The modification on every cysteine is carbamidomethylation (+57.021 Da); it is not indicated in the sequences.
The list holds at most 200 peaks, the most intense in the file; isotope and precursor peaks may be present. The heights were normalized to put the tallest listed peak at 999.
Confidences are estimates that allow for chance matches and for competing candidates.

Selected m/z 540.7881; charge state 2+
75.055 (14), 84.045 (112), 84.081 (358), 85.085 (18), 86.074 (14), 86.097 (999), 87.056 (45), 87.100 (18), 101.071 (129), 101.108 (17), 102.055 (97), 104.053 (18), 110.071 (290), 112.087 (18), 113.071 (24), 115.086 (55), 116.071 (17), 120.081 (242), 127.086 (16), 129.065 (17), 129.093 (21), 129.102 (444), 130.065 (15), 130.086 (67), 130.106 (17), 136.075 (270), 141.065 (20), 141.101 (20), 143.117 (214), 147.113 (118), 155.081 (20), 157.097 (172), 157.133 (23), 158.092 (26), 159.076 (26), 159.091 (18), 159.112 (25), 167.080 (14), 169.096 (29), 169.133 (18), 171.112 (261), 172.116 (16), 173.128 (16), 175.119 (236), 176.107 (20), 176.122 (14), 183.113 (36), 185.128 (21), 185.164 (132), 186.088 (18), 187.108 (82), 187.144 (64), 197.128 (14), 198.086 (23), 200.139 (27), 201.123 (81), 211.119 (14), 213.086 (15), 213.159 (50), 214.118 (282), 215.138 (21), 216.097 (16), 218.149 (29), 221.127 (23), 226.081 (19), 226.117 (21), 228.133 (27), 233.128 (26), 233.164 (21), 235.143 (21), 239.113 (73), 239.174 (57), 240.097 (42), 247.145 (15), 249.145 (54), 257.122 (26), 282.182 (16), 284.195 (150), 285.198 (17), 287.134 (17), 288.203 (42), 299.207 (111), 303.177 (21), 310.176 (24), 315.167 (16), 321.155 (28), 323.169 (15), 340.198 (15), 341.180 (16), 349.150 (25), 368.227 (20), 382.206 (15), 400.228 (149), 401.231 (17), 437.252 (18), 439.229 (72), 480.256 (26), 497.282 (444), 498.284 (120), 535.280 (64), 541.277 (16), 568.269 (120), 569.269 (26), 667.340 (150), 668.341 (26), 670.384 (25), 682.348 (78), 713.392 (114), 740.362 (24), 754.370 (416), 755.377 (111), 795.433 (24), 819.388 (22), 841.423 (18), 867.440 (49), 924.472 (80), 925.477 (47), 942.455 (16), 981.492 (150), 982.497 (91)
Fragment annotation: y1 (175.119), y3 (439.229), y4 (568.269), y5 (667.340), y6 (754.370), y8 (924.472), y9 (981.492), b2 (157.097), b3 (214.118), y1-NH3 (158.092), y2-NH3 (321.155), a2 (129.102), int(GL-CO) (143.117), int(SV-CO) (159.112), int(SV-H2O) (169.096), int(GL) (171.112), int(LS-CO) (173.128), int(LS-H2O) (183.113), int(SV) (187.108), int(LS) (201.123), int(GGL) (228.133), int(GGLS) (315.167), imm. E-H2O (84.045), imm. L/I (86.097), imm. E (102.055), imm. R-NH3 (112.087), imm. Y (136.075), imm. L/I 13C (87.100), a2 13C (130.106), int(GL) 13C (172.116), y1 13C (176.122), y4 13C (569.269), y5 13C (668.341), y6 13C (755.377), y8 13C (925.477), y9 13C (982.497)
Matches: {"VGGLSVETYR": "confident, 99%"}
Formula: C47H77N13O16
Stretches of unproven order: T8-Y9

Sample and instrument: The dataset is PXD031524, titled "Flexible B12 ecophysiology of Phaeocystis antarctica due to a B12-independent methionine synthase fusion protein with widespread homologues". The sample comes from Phaeocystis antarctica. The protease here was trypsin. Note that the instrument was Q Exactive.